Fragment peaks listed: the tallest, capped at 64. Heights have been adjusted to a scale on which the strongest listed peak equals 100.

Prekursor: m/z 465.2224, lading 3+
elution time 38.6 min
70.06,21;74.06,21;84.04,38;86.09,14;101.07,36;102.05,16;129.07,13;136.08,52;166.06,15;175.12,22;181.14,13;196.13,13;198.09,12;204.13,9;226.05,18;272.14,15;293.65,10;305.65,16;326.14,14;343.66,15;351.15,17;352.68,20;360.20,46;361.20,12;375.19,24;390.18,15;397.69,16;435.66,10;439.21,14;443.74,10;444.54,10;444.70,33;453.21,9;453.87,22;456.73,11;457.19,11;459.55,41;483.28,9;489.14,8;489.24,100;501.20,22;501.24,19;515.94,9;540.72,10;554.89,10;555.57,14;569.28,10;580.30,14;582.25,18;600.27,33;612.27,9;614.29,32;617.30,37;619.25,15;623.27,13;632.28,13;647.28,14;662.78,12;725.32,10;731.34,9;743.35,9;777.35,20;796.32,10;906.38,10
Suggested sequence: TFHDLYQEANR - 0.99
Calculated monoisotopic mass: 1392.6422 Da; Mass error: +2.3 ppm; Backbone bonds with an ion: 6 of 10; Organism: Haloferax mediterranei; Precursor neutral mass: 1392.645 Da; Order not shown by the fragments: T1-D4, A9-N10
Ion assignments:
| m/z | ion |
|---|---|
| 175.12 | y(1)+ |
| 360.20 | y(3)+ |
| 489.24 | y(4)+ |
| 617.30 | y(5)+ |
| 501.20 | b(4)+ |
| 614.29 | b(5)+ |
| 777.35 | b(6)+ |
| 453.21 | b(7)++ |
| 272.14 | y(2)-NH3+ |
| 600.27 | y(5)-NH3+ |
| 444.70 | b(7)-NH3++ |
| 74.06 | a(1)+ |
| 459.55 | precursor-NH3+++ |
| 84.04 | E-H2O immonium |
| 86.09 | L/I immonium |
| 101.07 | Q immonium |
| 136.08 | Y immonium |

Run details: Biological source: Haloferax mediterranei ATCC 33500. Sample conditions: strain: R-4 (ATCC 33500); material: membrane fraction (detergent micelles); genotype: wild type; treatment: anaerobic with 50 mM nitrate (denitrifying); time: 6 days anaerobic incubation; medium: 20% salt water with 0.5% yeast extract; extract: Triton X-100 solubilised membrane proteins; method: reversed-phase peptide LC, positive ESI QTOF, Auto MS/MS. Enzyme: trypsin. Precursor fragmentation: CID.